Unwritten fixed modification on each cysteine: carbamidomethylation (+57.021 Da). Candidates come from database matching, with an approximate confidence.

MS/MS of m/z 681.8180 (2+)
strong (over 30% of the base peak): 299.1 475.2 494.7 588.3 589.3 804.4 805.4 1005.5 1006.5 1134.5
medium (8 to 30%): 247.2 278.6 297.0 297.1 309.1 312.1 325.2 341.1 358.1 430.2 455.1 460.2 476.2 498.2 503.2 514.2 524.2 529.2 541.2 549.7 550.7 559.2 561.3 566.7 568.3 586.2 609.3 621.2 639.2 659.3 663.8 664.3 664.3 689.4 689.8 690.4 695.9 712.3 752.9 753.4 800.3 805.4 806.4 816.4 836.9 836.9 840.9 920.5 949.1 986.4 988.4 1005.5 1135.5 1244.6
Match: EVESNDTIDNVK
Probability correct: 0.99
Runners-up: n/a
Modified residues: none
Molecular formula: C55H91N15O25
Calculated mass: 1361.6311 Da
Precursor error: -7.0 ppm
Bonds covered: 6 of 11
Protein: Ubiquitin-ribosomal protein eL40 fusion protein (A0A7L5NVQ0)
Residues whose order the peaks leave open: E1-V2, S4-N5, D9-K12
Ion assignments: {"475.2": "y4+", "588.3": "y5+", "689.4": "y6+", "804.4": "y7+", "1005.5": "y9+", "503.2": "y9++", "1134.5": "y10+", "358.1": "b3+", "559.2": "b5+", "988.4": "y9-NH3+", "541.2": "b5-H2O+", "986.4": "b9-NH3+", "476.2": "y4+ M+1", "589.3": "y5+ M+1", "805.4": "y7+ M+1", "1135.5": "y10+ M+1"}

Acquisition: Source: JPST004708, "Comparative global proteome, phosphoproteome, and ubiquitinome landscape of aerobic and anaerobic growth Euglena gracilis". The sample material stems from Euglena gracilis. Sample conditions: strain: NIES-48; material: cells; treatment: aerobic; medium: nitrogen-free modified Cramer-Myers medium pH 3.5; extract: K-epsilon-GG ubiquitin remnant peptide enrichment; method: timsTOF HT, 60 min gradient, DDA. The protease here was trypsin. Low-resolution MS/MS; allow 0.5 m/z on fragment masses.